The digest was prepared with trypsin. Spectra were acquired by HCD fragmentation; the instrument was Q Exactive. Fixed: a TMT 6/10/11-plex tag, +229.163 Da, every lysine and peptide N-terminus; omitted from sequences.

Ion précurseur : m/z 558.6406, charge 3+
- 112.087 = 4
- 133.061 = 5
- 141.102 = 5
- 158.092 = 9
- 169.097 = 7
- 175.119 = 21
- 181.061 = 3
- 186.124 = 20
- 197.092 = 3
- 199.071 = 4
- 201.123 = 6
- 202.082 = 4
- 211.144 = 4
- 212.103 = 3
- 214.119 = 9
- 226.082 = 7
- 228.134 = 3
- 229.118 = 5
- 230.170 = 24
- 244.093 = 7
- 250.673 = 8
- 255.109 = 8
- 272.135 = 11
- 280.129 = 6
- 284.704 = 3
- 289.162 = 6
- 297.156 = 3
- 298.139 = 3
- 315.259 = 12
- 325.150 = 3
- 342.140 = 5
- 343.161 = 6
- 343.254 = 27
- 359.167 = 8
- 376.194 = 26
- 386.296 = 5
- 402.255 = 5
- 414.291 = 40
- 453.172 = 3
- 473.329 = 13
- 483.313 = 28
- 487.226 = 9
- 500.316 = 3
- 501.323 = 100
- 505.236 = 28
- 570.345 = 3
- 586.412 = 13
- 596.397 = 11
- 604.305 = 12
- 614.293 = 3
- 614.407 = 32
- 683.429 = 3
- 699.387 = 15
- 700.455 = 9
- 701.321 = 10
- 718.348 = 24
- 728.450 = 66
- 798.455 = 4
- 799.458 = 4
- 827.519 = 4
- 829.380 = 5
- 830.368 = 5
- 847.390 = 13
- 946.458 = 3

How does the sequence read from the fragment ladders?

A neutral mass of 1672.900 Da follows from the precursor at m/z 558.6406 with charge 3+.

y ladder, starting at 19.018 for water plus a proton, read from the C-terminus:
y1 175.119: +156.101 = R
y2 289.162: +114.043 = N
y3 376.194: +87.032 = S
y4 505.236: +129.042 = E
y5 604.305: +99.069 = V
y6 718.348: +114.043 = N
y7 847.390: +129.042 = E
y8 946.458: +99.068 = V
From the last y ion to the intact peptide (MH+): 727.45 = an open gap

b series from the N-terminal end, starting value H+ (1.007):
b1 343.254: +342.247 = L/I with the terminal +229.16
b2 414.291: +71.037 = A
b3 501.323: +87.032 = S
b4 614.407: +113.084 = L/I
b5 728.450: +114.043 = N
b6 827.519: +99.069 = V

Calculated mass 1672.895 Da; matched peptide LASINVENVESNR. The masses do not tell L from I, so that choice is not read from the ladders.

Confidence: secure, 99%
Peaks accounted for:
  112.087 imm. R-17
  158.092 y1-17
  175.119 y1
  186.124 int(NV-28)
  201.123 int(SI)
  202.082 int(SN)
  214.119 int(NV)
  226.082 int(EN-18)
  228.134 int(IN)
  229.118 int(VE)
  230.170 whole tag
  244.093 int(EN)
  272.135 y2-17
  289.162 y2
  315.259 a1
  325.150 int(NVE-18)
  343.161 int(NVE)
  343.254 b1
  359.167 y3-17
  376.194 y3
  386.296 a2
  414.291 b2
  473.329 a3
  483.313 b3-18
  487.226 y4-18
  501.323 b3
  505.236 y4
  586.412 a4
  596.397 b4-18
  604.305 y5
  614.407 b4
  700.455 a5
  701.321 y6-17
  718.348 y6
  728.450 b5
  827.519 b6
  829.380 y7-18
  830.368 y7-17
  847.390 y7
  946.458 y8